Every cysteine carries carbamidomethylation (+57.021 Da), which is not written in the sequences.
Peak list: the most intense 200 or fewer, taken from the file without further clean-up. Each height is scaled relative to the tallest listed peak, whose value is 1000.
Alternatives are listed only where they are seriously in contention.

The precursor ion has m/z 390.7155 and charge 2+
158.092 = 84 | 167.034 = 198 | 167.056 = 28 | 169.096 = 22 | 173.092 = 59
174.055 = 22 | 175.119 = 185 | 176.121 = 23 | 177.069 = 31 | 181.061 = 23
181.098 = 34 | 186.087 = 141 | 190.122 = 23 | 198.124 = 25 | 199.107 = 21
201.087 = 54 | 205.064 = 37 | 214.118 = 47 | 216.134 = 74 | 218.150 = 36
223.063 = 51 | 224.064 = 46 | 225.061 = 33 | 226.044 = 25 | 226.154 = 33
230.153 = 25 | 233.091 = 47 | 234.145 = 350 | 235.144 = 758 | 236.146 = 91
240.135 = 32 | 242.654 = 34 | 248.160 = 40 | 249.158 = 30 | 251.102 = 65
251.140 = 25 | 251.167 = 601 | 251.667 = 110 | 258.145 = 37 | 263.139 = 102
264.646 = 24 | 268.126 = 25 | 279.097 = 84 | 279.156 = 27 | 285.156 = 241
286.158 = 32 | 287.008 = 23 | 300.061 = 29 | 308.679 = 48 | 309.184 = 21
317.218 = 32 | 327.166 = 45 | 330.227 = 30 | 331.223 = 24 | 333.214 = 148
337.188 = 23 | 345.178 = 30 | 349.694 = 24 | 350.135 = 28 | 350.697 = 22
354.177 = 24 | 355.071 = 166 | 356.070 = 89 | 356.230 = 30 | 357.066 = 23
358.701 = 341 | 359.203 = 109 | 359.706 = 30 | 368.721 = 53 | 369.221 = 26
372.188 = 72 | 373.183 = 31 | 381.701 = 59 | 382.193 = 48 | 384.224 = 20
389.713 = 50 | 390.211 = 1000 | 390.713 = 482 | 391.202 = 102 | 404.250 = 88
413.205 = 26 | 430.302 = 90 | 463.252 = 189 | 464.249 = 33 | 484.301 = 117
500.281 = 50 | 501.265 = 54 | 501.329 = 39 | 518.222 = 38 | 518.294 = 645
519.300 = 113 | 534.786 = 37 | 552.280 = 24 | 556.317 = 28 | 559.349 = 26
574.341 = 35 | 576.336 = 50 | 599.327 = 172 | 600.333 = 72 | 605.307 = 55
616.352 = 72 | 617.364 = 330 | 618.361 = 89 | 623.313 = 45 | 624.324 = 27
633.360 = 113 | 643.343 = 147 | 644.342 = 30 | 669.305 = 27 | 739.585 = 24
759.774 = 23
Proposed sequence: YVNAVSK - firm, 99%
Modifications: none
Elemental formula: C35H57N9O11
Monoisotopic mass: 779.4178 Da
Precursor error: -1.7 ppm
Backbone bonds with an ion: 5 of 6
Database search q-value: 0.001
From protein: Glycogen phosphorylase (glgP, O66932)
Organism: Aquifex aeolicus
Order not shown by the fragments: S6-K7
Peak annotations: 216.134 y2-18; 234.145 y2; 235.144 a2; 236.146 a2 iso1; 240.135 int AVS-18; 251.140 y5-17^2; 258.145 int AVS; 263.139 b2; 285.156 int VNA; 286.158 int VNA iso1; 333.214 y3; 372.188 int NAVS; 384.224 int VNAV; 404.250 y4; 500.281 y5-18; 501.265 y5-17; 518.294 y5; 519.300 y5 iso1; 617.364 y6

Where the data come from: Sample from Aquifex aeolicus. Sample conditions: strain: VF5; material: cells; medium: SME mineral medium with H2/CO2 and thiosulfate; time: late exponential phase; extract: soluble fraction. Proteins were proteolysed with trypsin. The fragmentation method was HCD, and the measurements were made on Q Exactive.